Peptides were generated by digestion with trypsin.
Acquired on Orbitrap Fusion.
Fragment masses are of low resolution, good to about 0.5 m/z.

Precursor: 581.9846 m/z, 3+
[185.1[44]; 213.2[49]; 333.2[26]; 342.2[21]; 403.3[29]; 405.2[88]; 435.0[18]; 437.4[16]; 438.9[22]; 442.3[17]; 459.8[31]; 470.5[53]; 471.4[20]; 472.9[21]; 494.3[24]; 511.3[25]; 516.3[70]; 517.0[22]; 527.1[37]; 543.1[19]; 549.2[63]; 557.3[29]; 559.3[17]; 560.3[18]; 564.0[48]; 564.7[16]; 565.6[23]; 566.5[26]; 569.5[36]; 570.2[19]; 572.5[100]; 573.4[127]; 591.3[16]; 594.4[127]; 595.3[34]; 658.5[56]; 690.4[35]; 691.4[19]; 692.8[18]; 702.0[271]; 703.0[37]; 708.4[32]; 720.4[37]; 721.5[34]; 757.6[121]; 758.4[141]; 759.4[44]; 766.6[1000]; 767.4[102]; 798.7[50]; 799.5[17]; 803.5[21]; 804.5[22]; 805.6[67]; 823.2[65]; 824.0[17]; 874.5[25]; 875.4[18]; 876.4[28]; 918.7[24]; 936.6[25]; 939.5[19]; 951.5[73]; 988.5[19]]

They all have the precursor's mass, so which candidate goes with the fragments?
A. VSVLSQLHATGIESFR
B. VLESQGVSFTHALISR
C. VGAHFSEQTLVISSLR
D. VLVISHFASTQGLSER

Choice B (VLESQGVSFTHALISR).

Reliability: 99%
What each peak is:
185.1: a2
213.2: b2
342.2: b3
472.9: y8 2+
557.3: b5
594.4: y11 2+
658.5: y12 2+
702.0: y13 2+
757.6: y14-H2O 2+
766.6: y14 2+
823.2: y15 2+